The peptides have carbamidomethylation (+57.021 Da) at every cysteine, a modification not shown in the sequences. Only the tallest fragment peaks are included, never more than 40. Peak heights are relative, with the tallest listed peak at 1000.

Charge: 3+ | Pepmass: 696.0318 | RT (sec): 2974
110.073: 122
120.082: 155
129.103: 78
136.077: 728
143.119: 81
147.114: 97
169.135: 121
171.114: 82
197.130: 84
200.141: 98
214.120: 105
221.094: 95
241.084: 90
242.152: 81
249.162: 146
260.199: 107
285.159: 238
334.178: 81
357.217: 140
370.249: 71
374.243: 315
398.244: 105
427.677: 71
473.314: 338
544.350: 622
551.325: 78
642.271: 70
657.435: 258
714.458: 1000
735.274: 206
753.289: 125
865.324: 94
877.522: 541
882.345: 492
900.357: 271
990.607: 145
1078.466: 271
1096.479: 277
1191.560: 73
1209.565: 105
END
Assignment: EENENHFPVIYGIAVNIK
How sure: very strong
Modified residues: none; Precursor error: +9.8 ppm; Share of listed intensity explained: 92%; Bonds covered: 11 of 17; Source protein: Protein N-terminal asparagine amidohydrolase (NTAN1, Q96AB6); Position in protein: 168-185; Species: Homo sapiens; Precursor neutral mass: 2085.074 Da
What each peak is: immonium H 110.07, immonium F 120.08, y1-18 129.10, immonium Y 136.08, int GI-28 143.12, y1 147.11, int PV-28 169.14, int GI 171.11, int PV 197.13, int VN 214.12, int YG 221.09, b2-18 241.08, int GIA 242.15, y2 260.20, int AVN 285.16, int IYG 334.18, y3-17 357.22, y3 374.24, int IAVN 398.24, y4 473.31, y5 544.35, y6 657.44, y7 714.46, b6-18 735.27, b6 753.29, y8 877.52, b7-18 882.35, b7 900.36, y9 990.61, b9-18 1078.47, b9 1096.48, b10-18 1191.56, b10 1209.57

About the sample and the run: In terms of species, the sample is from Homo sapiens. Proteins were proteolysed with trypsin. Fragmentation used: HCD.